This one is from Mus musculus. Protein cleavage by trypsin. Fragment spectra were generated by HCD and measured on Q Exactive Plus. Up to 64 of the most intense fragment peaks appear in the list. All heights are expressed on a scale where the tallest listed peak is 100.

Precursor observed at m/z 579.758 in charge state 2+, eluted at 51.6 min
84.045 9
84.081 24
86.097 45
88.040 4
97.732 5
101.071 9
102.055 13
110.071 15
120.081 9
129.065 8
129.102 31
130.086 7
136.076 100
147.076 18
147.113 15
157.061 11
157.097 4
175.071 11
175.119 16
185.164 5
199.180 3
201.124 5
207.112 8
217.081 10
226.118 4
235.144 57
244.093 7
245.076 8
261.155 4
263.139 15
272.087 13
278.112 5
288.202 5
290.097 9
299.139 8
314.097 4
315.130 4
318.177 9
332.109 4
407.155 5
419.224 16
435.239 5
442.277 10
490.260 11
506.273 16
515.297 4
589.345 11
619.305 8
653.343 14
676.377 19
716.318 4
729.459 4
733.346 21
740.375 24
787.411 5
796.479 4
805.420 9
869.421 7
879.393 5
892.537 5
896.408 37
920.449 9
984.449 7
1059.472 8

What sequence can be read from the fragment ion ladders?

A neutral mass of 1157.501 Da follows from the precursor at m/z 579.758 with charge 2+.

Reading the y ions from the C-terminus, with water plus a proton (19.018) as the start:
y1 175.119: +156.101 = R
y2 288.202: +113.083 = L/I
y3 435.239: +147.037 = M(+15.99)
y4 506.273: +71.034 = A
y5 653.343: +147.070 = F
y6 740.375: +87.032 = S
y7 869.421: +129.046 = E
y8 984.449: +115.028 = D
Whole peptide (MH+) minus the last y ion: 174.06 = a gap consistent with S + S

Reading the b ions from the N-terminus, with a proton (1.007) as the start:
b2 175.071: +174.064 = a gap consistent with S + S
b3 290.097: +115.026 = D

From these steps alone: [gap 174.064]DESFAM[Oxidation]LR. L stands for leucine or isoleucine, which have the same mass.

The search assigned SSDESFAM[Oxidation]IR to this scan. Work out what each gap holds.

174.064 Da is SS, whose residues add up to 174.064.
Peptide mass: 1157.502 Da (calculated).

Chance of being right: 99%
Peak annotations: E-18 immonium = 84.045, L/I immonium = 86.097, D immonium = 88.040, E immonium = 102.055, F immonium = 120.081, a2 = 147.076, b2-18 = 157.061, b2 = 175.071, y1 = 175.119, b3-18 = 272.087, y2 = 288.202, b3 = 290.097, SDE-18 internal = 314.097, SDE internal = 332.109, y3 = 435.239, y4-64 = 442.277, y4 = 506.273, y5-64 = 589.345, y5 = 653.343, y6-64 = 676.377, y6 = 740.375, y7-64 = 805.420, y7 = 869.421, y8-64 = 920.449, y8 = 984.449